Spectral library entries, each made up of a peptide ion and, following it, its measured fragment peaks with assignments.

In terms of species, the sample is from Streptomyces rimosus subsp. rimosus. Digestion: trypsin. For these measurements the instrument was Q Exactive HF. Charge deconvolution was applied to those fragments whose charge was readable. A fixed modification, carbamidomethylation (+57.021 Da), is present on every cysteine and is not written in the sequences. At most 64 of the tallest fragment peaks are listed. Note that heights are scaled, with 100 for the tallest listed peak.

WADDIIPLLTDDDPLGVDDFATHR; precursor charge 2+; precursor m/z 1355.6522
211.144[6] (IP internal)
229.119[2] (DI internal)
258.124[5] (b2)
300.171[6]
302.098[4] (ADD internal)
312.178[3] (y2)
324.228[5] (IIP internal)
342.203[3] (DII internal)
344.145[6] (DDI internal)
356.124[2]
373.151[6] (b3)
387.188[6]
413.223[3] (y3)
415.183[13] (ADDI internal)
457.229[4] (DDII internal)
471.151[5]
484.264[3] (y4)
486.236[3]
488.178[23] (b4)
500.274[2]
528.269[8]
530.224[3]
540.305[3] (PLLTD internal)
555.257[4]
556.242[9]
573.268[22] (a5)
583.247[6] (b5-H2O)
601.262[29] (b5)
631.332[22] (y5)
655.331[4] (PLLTDD internal)
669.327[7]
686.351[7] (a6)
698.313[2]
714.347[10] (b6)
746.359[19] (y6)
770.357[14]
811.399[4] (b7)
861.386[9] (y7)
924.484[4] (b8)
960.457[4] (y8)
1017.476[11] (y9)
1037.556[2]
1130.560[2] (y10)
1209.596[6] (y11-H2O)
1227.614[100] (y11)
1324.625[2] (y12-H2O)
1342.640[19] (y12)
1457.668[14] (y13)
1572.693[10] (y14)
1673.742[26] (y15)
1786.828[16] (y16)
1822.854[3]
1899.915[6] (y17)
1978.953[4] (y18-H2O)
1978.968[4]
1980.927[3]
1996.963[22] (y18)
1996.977[50]
1997.964[47] (y18 iso1)
1998.943[19]
1999.873[2]
2110.058[8] (y19)
2692.304[2]
2710.338[5]
Assignment confidence: 99%

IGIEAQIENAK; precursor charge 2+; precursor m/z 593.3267
84.045[2] (immonium E-H2O)
84.082[4] (immonium K-NH3)
86.097[100] (immonium L/I)
101.072[6] (immonium Q)
102.056[3] (immonium E)
104.054[19]
110.072[7]
120.081[4]
129.103[7] (y1-H2O)
130.087[4] (y1-NH3)
133.044[2]
143.118[12] (a2)
147.113[8] (y1)
169.134[2]
171.113[15] (b2)
175.120[7]
187.108[5]
191.087[2]
197.129[3]
200.104[3] (AQ internal)
201.070[2]
215.140[6] (IE-CO internal)
218.151[3] (y2)
219.081[2]
243.135[7] (IE internal)
247.076[9]
263.140[6]
284.198[5] (b3)
288.204[19]
300.156[5] (GIE internal)
311.136[4] (EAQ-H2O internal)
315.168[3] (y3-NH3)
319.162[2]
329.147[4] (EAQ internal)
332.194[9] (y3)
362.103[30]
364.209[3]
371.195[3] (QIE internal)
433.177[5]
440.215[3]
442.232[2] (IEAQ internal)
443.228[3] (y4-H2O)
461.236[11] (y4)
531.291[2]
574.322[11] (y5)
586.366[3]
630.360[2]
673.367[2]
674.331[2]
682.400[3]
685.352[4] (y6-NH3)
702.379[6] (y6)
710.388[2]
713.394[2]
727.411[52]
773.417[21] (y7)
812.518[2]
826.479[4]
884.444[5] (y8-H2O)
902.460[20] (y8)
941.506[5]
1015.549[2] (y9)
1055.532[5] (y10-NH3)
1072.568[14] (y10)
Assignment confidence: 99%

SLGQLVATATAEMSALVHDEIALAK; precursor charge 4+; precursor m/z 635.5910
175.119[5]
185.165[15] (LV-CO internal)
186.088[41] (GQ internal)
201.087[11] (AE internal)
201.124[40] (b2)
213.160[10] (LV internal)
218.151[26] (y2)
226.119[6]
254.150[9] (VAT-H2O internal)
256.126[6]
258.145[7] (b3)
272.160[12] (VAT internal)
290.117[6] (MSA internal)
299.172[36] (LGQ internal)
302.136[9] (TAE internal)
327.167[9]
331.235[11] (y3)
367.235[5]
368.196[6] (b4-H2O)
386.204[12] (b4)
398.244[6]
401.151[6]
402.273[14] (y4)
464.252[7]
481.279[8] (b5-H2O)
482.264[8] (b5-NH3)
499.289[19] (b5)
515.358[6] (y5)
563.328[8]
566.255[9]
580.347[6] (b6-H2O)
598.359[13] (b6)
644.399[10] (y6)
651.366[10]
665.326[6]
669.396[9] (b7)
679.344[12]
750.383[11]
752.445[7]
759.427[24] (y7)
778.412[12]
849.451[6]
860.467[5]
865.439[6]
896.485[100] (y8)
962.509[13]
962.996[9] (y19-NH3++)
995.555[58] (y9)
1049.564[6]
1067.520[7]
1108.643[36] (y10)
1179.680[11] (y11)
1179.688[8]
1180.657[6]
1196.574[7]
1266.708[70] (y12)
1380.696[6]
1397.743[53] (y13)
1508.777[18] (y14-H2O)
1526.791[46] (y14)
1597.827[30] (y15)
1698.878[26] (y16)
1852.952[7] (y18-H2O)
1870.957[12] (y18)
Assignment confidence: 99%

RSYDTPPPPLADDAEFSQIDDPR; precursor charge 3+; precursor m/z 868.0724
235.107[4] (FS internal)
255.146[3] (y2-NH3)
262.130[3]
272.172[91] (y2)
280.141[8]
288.119[3]
303.178[17]
357.215[4]
374.241[8]
375.203[4]
382.177[12]
387.201[3] (y3)
395.205[4]
403.230[3]
487.324[5]
495.264[5]
502.229[4] (y4)
522.232[11] (b4)
579.249[2]
591.299[3]
592.276[3]
605.269[12] (b5-H2O)
609.299[12]
615.311[5] (y5)
623.280[36] (b5)
634.395[4]
663.387[3]
676.303[3]
692.339[4] (a6)
702.322[11] (b6-H2O)
705.364[2]
706.340[3]
720.333[19] (b6)
722.388[6]
743.370[5] (y6)
779.370[6]
803.392[7]
817.378[9]
817.386[16] (b7)
830.401[18] (y7)
850.445[5]
878.436[9]
914.440[17] (b8)
977.471[17] (y8)
991.522[3]
1011.493[16] (b9)
1057.500[3]
1091.549[4]
1096.585[4] (a10)
1106.517[9] (y9)
1124.577[13] (b10)
1177.553[6] (y10)
1195.616[8] (b11)
1243.579[5]
1310.639[3] (b12)
1336.713[3]
1407.608[5] (y12)
1425.667[11] (b13)
1455.658[18]
1478.649[4] (y13)
1496.705[11] (b14)
1574.711[3] (y14-NH3)
1625.752[8] (b15)
1734.858[100]
Assignment confidence: 99%

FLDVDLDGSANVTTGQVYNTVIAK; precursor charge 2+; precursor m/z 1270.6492
175.118[12]
187.107[8] (DV-CO internal)
191.083[17]
201.123[6] (y2-NH3)
215.103[5] (DV internal)
218.150[23] (y2)
219.087[7]
227.103[5]
229.118[8] (LD internal)
233.165[26] (a2)
261.160[26] (b2)
315.168[6] (NVT internal)
328.189[5] (LDV internal)
330.131[19] (DVD internal)
331.235[32] (y3)
344.148[7] (DLD internal)
373.186[6]
376.188[81] (b3)
430.301[10] (y4)
443.217[16] (LDVD internal)
447.262[11] (a4)
475.257[8] (b4)
531.350[16] (y5)
558.243[7]
572.275[13] (b5-H2O)
585.349[6]
590.283[28] (b5)
604.298[5]
645.396[23] (y6)
671.330[6]
703.371[10] (b6)
772.359[7]
808.458[48] (y7)
818.401[11] (b7)
846.407[7]
865.406[7]
907.522[22] (y8)
986.457[5]
1015.487[6] (b10-H2O)
1016.476[7]
1077.527[14]
1092.610[39] (y10)
1147.541[7] (b11)
1193.650[36] (y11)
1246.611[11] (b12)
1247.596[5]
1294.705[100] (y12)
1296.702[7]
1360.646[11]
1393.770[22] (y13)
1416.747[5]
1507.809[26] (y14)
1556.764[14]
1578.850[36] (y15)
1643.796[6]
1665.873[12] (y16)
1722.888[19] (y17)
1723.915[23]
1744.863[5]
1837.932[36] (y18)
1839.922[5]
1951.006[12] (y19)
2066.021[14] (y20)
2539.356[42]
Assignment confidence: 99%